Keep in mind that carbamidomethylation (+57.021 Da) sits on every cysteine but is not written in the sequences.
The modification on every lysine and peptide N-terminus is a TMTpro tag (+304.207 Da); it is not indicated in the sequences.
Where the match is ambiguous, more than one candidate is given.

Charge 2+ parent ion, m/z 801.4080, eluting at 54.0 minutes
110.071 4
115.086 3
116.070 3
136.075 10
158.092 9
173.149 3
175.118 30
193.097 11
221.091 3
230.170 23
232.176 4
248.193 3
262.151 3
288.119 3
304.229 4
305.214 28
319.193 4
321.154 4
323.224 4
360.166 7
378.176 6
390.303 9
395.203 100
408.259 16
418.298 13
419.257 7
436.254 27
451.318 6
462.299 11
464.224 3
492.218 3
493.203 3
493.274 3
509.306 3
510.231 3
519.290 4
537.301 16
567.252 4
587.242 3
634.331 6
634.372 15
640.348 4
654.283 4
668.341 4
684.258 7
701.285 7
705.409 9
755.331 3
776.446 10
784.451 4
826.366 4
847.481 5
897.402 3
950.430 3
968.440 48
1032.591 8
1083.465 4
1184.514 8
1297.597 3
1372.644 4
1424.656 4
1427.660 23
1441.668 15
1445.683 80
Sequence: LTN(+0.98)AAATSGDGYR (prob. 99%)
Share of listed intensity explained: 51%; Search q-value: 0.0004; Taxon: Mus musculus; Measured neutral mass: 1600.801 Da; Stretches of unproven order: G11-Y12
Assignments: imm(Y) 136.075; y(1)-NH3 158.092; y(1) 175.118; GY-CO internal 193.097; GY internal 221.091; TN(+0.98)A internal 288.119; cleaved tag 305.214; y(2)-NH3 321.154; a(1) 390.303; y(3) 395.203; b(1) 418.298; y(4)-H2O 492.218; y(4)-NH3 493.203; y(4) 510.231; y(5) 567.252; b(3) 634.372; y(6) 654.283; b(4) 705.409; y(7) 755.331; b(5) 776.446; y(8) 826.366; b(6) 847.481; y(9) 897.402; y(10)-H2O 950.430; y(10) 968.440; y(11) 1083.465; y(12) 1184.514

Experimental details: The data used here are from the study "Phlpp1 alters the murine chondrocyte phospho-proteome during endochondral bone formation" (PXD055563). organism=Mus musculus. Conditions of this sample: material: chondrocytes; extract: total protein (unenriched); fraction: 09. Enzyme used for proteolysis: trypsin. Spectra were acquired on Orbitrap Fusion Lumos.